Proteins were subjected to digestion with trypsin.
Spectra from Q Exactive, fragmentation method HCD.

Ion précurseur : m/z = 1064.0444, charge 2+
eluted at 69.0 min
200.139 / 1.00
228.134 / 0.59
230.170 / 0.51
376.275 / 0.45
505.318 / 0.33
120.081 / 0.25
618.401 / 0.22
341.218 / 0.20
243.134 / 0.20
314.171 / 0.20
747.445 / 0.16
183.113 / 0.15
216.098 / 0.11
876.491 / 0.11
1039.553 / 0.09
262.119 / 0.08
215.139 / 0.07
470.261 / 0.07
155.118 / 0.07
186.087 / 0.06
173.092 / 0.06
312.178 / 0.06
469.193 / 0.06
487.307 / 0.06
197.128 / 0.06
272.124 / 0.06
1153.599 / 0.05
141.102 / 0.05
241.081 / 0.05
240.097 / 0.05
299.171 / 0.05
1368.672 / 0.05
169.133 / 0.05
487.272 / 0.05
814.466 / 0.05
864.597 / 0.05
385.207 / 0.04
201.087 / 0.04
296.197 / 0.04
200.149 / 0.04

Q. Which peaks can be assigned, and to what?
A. 376.275 y1; 505.318 y2; 618.401 y3; 747.445 y4; 876.491 y5; 1039.553 y6; 1153.599 y7; 1368.672 y9; 228.134 b2; 341.218 b3; 470.261 b4; 487.307 y2-18; 200.139 a2; 173.092 int. EA-28; 201.087 int. EA; 215.139 int. LE-28; 216.098 int. NT; 243.134 int. LE; 262.119 int. FN; 272.124 int. EAA; 314.171 int. LEA; 385.207 int. LEAA; 120.081 imm F; 230.170 intact tag

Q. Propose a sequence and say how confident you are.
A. NILEAAFNTNYEEIEK[+229.1629]
ID confidence: high

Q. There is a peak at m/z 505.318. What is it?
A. m/z 505.318 is assigned as y2, that is, the last 2 residues (EK), charge 1+.

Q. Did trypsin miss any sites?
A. No missed cleavages.